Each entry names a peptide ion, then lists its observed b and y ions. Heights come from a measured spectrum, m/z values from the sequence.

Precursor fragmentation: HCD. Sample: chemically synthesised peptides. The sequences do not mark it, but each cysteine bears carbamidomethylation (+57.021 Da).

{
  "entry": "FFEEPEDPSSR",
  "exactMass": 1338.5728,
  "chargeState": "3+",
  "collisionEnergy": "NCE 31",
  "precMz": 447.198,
  "mz_values": [175.119, 262.151, 281.135, 295.144, 345.656, 394.183, 446.236, 458.704, 523.225, 561.263, 596.759, 690.305, 787.358, 916.401, 1045.443],
  "intensity_values": [65, 20, 22, 103, 22, 1000, 66, 19, 22, 111, 37, 296, 854, 111, 20],
  "assignment": ["y1", "y2", "y5²⁺", "b2", "y6²⁺", "y7²⁺", "y4", "y8²⁺", "y9²⁺", "y5", "y10²⁺", "y6", "y7", "y8", "y9"]
}

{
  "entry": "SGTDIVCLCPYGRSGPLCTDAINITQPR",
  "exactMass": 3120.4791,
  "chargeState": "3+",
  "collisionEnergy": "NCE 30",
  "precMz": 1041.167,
  "mz_values": [145.061, 175.119, 246.108, 272.172, 361.135, 474.219, 501.278, 573.288, 614.362, 728.405, 912.526, 928.476, 1010.007, 1027.553, 1058.534, 1128.601, 1138.549, 1195.091, 1275.107, 1324.641],
  "intensity_values": [82, 157, 71, 187, 344, 217, 90, 72, 87, 91, 319, 118, 131, 85, 983, 133, 708, 605, 1000, 569],
  "assignment": ["b2", "y1", "b3", "y2", "b4", "b5", "y4", "b6", "y5", "y6", "y8", "y17²⁺", "y18²⁺", "y9", "y19²⁺", "y10", "y20²⁺", "y21²⁺", "y22²⁺", "y23²⁺"]
}

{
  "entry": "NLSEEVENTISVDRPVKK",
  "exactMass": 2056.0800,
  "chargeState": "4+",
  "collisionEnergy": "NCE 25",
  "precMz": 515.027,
  "mz_values": [147.113, 228.134, 275.208, 315.166, 371.732, 381.568, 419.582, 421.266, 444.209, 464.782, 521.324, 571.848, 573.251, 610.658, 627.430, 628.870, 672.320, 693.391, 742.925, 801.362, 807.446, 928.557, 1016.453],
  "intensity_values": [90, 358, 23, 36, 21, 17, 39, 36, 33, 902, 757, 495, 364, 89, 70, 1000, 230, 595, 145, 114, 304, 85, 69],
  "assignment": ["y1", "b2", "y2", "b3", "y6²⁺", "y10³⁺", "y11³⁺", "y7²⁺", "b4", "y8²⁺", "y9²⁺", "y10²⁺", "b5", "y16³⁺", "y5", "y11²⁺", "b6", "y12²⁺", "y13²⁺", "b7", "y14²⁺", "y8", "b9"]
}

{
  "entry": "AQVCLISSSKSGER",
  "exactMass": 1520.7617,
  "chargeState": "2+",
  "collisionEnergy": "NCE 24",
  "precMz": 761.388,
  "mz_values": [175.119, 200.103, 299.171, 448.215, 459.202, 572.286, 612.306, 661.840, 685.370, 725.870, 750.374, 837.406, 950.490, 1063.574, 1074.561, 1223.605, 1322.673],
  "intensity_values": [97, 430, 106, 87, 65, 240, 300, 989, 260, 74, 250, 1000, 598, 243, 70, 503, 255],
  "assignment": ["y1", "b2", "b3", "y4", "b4", "b5", "y11²⁺", "y12²⁺", "b6", "y13²⁺", "y7", "y8", "y9", "y10", "b10", "y11", "y12"]
}

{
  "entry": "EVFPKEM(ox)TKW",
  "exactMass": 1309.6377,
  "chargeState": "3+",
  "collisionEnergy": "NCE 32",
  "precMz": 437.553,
  "mz_values": [205.097, 229.118, 333.192, 419.710, 434.240, 468.236, 541.771, 581.275, 710.318, 838.413, 935.466],
  "intensity_values": [244, 47, 62, 151, 29, 1000, 191, 38, 149, 152, 62],
  "assignment": ["y1", "b2", "y2", "y6²⁺", "y3", "y7²⁺", "y8²⁺", "y4", "y5", "y6", "y7"]
}

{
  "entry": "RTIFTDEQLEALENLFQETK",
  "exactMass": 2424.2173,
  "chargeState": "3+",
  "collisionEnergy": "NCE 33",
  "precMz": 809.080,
  "mz_values": [147.113, 248.160, 258.156, 259.658, 310.182, 367.695, 371.240, 377.203, 432.217, 496.246, 505.262, 518.309, 552.788, 561.295, 617.309, 619.356, 652.330, 652.828, 709.370, 734.383, 765.414, 773.891, 830.912, 863.426, 879.457, 887.455, 991.484, 1008.500, 1104.568, 1121.584, 1192.621, 1233.611, 1304.648, 1321.663, 1417.732, 1434.747, 1546.775, 1660.818],
  "intensity_values": [136, 258, 30, 7, 12, 23, 190, 189, 169, 221, 262, 246, 242, 17, 212, 196, 455, 121, 16, 449, 156, 26, 8, 331, 357, 80, 1000, 408, 215, 236, 240, 196, 274, 150, 56, 45, 19, 12],
  "assignment": ["y1", "y2", "b2", "b4²⁺", "b5²⁺", "b6²⁺", "b3", "y3", "b7²⁺", "b8²⁺", "y4", "b4", "b9²⁺", "y9²⁺", "b10²⁺", "b5", "y5", "b11²⁺", "b12²⁺", "b6", "y6", "b13²⁺", "b14²⁺", "b7", "y7", "b15²⁺", "b8", "y8", "b9", "y9", "y10", "b10", "b11", "y11", "b12", "y12", "b13", "b14"]
}

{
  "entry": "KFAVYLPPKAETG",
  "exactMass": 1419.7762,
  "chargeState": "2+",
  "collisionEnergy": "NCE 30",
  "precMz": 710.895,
  "mz_values": [177.087, 276.171, 347.208, 410.242, 446.276, 505.262, 558.334, 602.314, 609.340, 622.856, 673.379, 699.367, 722.424, 812.451, 819.476, 916.529, 975.515, 1044.624, 1074.583, 1115.661, 1145.620, 1244.704, 1292.688],
  "intensity_values": [57, 55, 72, 15, 107, 20, 23, 84, 90, 49, 16, 1000, 290, 102, 29, 10, 94, 11, 44, 11, 65, 8, 27],
  "assignment": ["y2", "b2", "b3", "b7²⁺", "b4", "y5", "b10²⁺", "y6", "b5", "b11²⁺", "b12²⁺", "y7", "b6", "y8", "b7", "b8", "y9", "b9", "y10", "b10", "y11", "b11", "y12"]
}

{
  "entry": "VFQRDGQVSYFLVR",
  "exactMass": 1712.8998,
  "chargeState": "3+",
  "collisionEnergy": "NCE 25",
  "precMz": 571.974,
  "mz_values": [175.119, 247.144, 267.674, 274.187, 349.205, 387.271, 392.721, 416.209, 442.255, 465.743, 509.259, 534.340, 646.331, 670.359, 697.403, 703.352, 734.389, 784.435, 807.923, 831.411, 883.504, 930.479, 1017.511, 1180.575],
  "intensity_values": [61, 183, 17, 100, 93, 179, 25, 261, 20, 165, 131, 593, 20, 130, 466, 57, 1000, 878, 595, 518, 231, 194, 82, 21],
  "assignment": ["y1", "b2", "y4²⁺", "y2", "y5²⁺", "y3", "y6²⁺", "b7²⁺", "y7²⁺", "b8²⁺", "b9²⁺", "y4", "b5", "y11²⁺", "y5", "b6", "y12²⁺", "y6", "y13²⁺", "b7", "y7", "b8", "b9", "b10"]
}

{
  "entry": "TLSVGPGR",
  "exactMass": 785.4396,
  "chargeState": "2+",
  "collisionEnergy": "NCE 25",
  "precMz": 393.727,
  "mz_values": [175.119, 215.139, 232.140, 243.145, 286.661, 302.171, 329.193, 343.203, 386.215, 401.239, 485.283, 572.315, 685.399],
  "intensity_values": [8, 219, 2, 2, 9, 43, 47, 8, 242, 2, 119, 1000, 15],
  "assignment": ["y1", "b2", "y2", "y5²⁺", "y6²⁺", "b3", "y3", "y7²⁺", "y4", "b4", "y5", "y6", "y7"]
}

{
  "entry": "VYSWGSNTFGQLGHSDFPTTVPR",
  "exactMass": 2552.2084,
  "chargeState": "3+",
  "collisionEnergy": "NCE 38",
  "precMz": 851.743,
  "mz_values": [175.119, 263.139, 272.172, 350.171, 371.240, 472.288, 573.336, 578.791, 670.388, 756.384, 817.457, 829.918, 880.442, 932.484, 1009.490, 1019.516, 1041.471, 1156.575, 1213.596, 1326.680, 1454.739, 1511.760, 1658.828],
  "intensity_values": [310, 646, 839, 180, 160, 117, 92, 119, 683, 108, 1000, 50, 37, 211, 82, 444, 35, 229, 558, 214, 52, 197, 41],
  "assignment": ["y1", "b2", "y2", "b3", "y3", "y4", "y5", "y10²⁺", "y6", "y14²⁺", "y7", "y15²⁺", "y16²⁺", "y8", "y19²⁺", "y9", "b19²⁺", "y10", "y11", "y12", "y13", "y14", "y15"]
}

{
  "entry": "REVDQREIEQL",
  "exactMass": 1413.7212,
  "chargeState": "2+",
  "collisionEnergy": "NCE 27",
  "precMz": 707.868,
  "mz_values": [260.160, 286.151, 385.219, 392.707, 457.228, 500.246, 513.770, 578.291, 642.321, 915.489, 1030.516, 1129.585],
  "intensity_values": [39, 21, 26, 25, 49, 1000, 28, 283, 102, 907, 26, 34],
  "assignment": ["y2", "b2", "b3", "b6²⁺", "b7²⁺", "b4", "b8²⁺", "b9²⁺", "b10²⁺", "y7", "y8", "y9"]
}

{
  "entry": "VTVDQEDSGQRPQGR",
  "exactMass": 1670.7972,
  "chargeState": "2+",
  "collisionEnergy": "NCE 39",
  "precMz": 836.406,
  "mz_values": [175.119, 201.123, 232.140, 360.199, 399.720, 415.219, 443.236, 457.252, 500.750, 543.277, 565.271, 608.284, 629.300, 686.814, 736.348, 786.872, 787.347, 885.465, 1215.560],
  "intensity_values": [104, 210, 77, 10, 49, 51, 1000, 516, 125, 13, 16, 10, 617, 47, 53, 70, 56, 100, 66],
  "assignment": ["y1", "b2", "y2", "y3", "y7²⁺", "b4", "y8²⁺", "y4", "y9²⁺", "b5", "y10²⁺", "b11²⁺", "y11²⁺", "y12²⁺", "y13²⁺", "y14²⁺", "b7", "y8", "b11"]
}

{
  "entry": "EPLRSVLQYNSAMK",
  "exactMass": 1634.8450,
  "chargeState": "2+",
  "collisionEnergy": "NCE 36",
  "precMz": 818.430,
  "mz_values": [147.113, 278.153, 349.190, 436.222, 753.909, 795.472, 923.531, 954.471, 1086.594, 1200.637],
  "intensity_values": [1000, 814, 184, 163, 341, 421, 797, 181, 391, 344],
  "assignment": ["y1", "y2", "y3", "y4", "y13²⁺", "b7", "b8", "y8", "b9", "b10"]
}

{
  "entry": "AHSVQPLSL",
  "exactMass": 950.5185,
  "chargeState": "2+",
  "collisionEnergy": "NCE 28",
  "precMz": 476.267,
  "mz_values": [110.071, 132.102, 209.103, 219.134, 262.135, 296.135, 310.661, 367.203, 395.204, 410.719, 429.271, 523.262, 620.315, 733.399, 820.431],
  "intensity_values": [27, 283, 135, 635, 158, 49, 298, 58, 69, 132, 124, 1000, 64, 299, 88],
  "assignment": ["imm(H)", "y1", "b2", "y2", "b5²⁺", "b3", "b6²⁺", "b7²⁺", "b4", "b8²⁺", "y4", "b5", "b6", "b7", "b8"]
}